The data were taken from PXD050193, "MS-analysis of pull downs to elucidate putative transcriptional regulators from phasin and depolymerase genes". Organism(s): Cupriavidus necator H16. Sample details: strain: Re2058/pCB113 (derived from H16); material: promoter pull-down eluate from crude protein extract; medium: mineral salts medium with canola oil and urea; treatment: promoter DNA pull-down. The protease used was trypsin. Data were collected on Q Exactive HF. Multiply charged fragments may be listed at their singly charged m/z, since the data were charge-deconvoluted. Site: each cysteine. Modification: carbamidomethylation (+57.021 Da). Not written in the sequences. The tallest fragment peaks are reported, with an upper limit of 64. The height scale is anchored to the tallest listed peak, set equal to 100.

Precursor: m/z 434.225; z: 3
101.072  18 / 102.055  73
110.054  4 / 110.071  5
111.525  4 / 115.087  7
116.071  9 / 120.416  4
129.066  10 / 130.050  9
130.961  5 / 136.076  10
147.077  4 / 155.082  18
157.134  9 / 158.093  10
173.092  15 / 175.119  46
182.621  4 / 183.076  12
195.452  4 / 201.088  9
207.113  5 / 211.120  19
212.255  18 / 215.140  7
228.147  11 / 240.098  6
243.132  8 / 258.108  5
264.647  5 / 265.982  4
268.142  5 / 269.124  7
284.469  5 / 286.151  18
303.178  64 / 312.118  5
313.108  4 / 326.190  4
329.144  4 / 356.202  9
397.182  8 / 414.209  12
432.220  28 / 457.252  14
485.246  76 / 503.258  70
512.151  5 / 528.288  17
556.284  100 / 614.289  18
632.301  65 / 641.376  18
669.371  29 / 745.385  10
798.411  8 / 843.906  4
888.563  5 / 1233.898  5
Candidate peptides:
#1 ARQEALEAEQR | 99%
Formula: C52H89N19O20
Matched intensity: 80%
From protein: Translation initiation factor IF-2 (infB, Q0K9B9)
Assigned peaks:
101.072  18 "Imm-Q" / 102.055  73 "Imm-E"
110.054  4 "none" / 110.071  5 "none"
111.525  4 "none" / 115.087  7 "none"
116.071  9 "none" / 120.416  4 "none"
129.066  10 "none" / 130.050  9 "none"
130.961  5 "none" / 136.076  10 "none"
147.077  4 "none" / 155.082  18 "none"
157.134  9 "none" / 158.093  10 "y1-NH3"
173.092  15 "int. EA-CO" / 175.119  46 "y1"
182.621  4 "none" / 183.076  12 "int. EA-H2O"
195.452  4 "none" / 201.088  9 "int. EA"
207.113  5 "none" / 211.120  19 "b2-NH3"
212.255  18 "none" / 215.140  7 "int. LE-CO"
228.147  11 "b2" / 240.098  6 "int. QE-H2O"
243.132  8 "int. LE" / 258.108  5 "int. QE"
264.647  5 "none" / 265.982  4 "none"
268.142  5 "none" / 269.124  7 "none"
284.469  5 "none" / 286.151  18 "y2-NH3"
303.178  64 "y2" / 312.118  5 "none"
313.108  4 "none" / 326.190  4 "none"
329.144  4 "int. QEA" / 356.202  9 "b3"
397.182  8 "none" / 414.209  12 "y3-H2O"
432.220  28 "y3" / 457.252  14 "a4"
485.246  76 "b4" / 503.258  70 "y4"
512.151  5 "none" / 528.288  17 "a5"
556.284  100 "b5" / 614.289  18 "y5-H2O"
632.301  65 "y5" / 641.376  18 "a6"
669.371  29 "b6" / 745.385  10 "y6"
798.411  8 "b7" / 843.906  4 "none"
888.563  5 "none" / 1233.898  5 "none"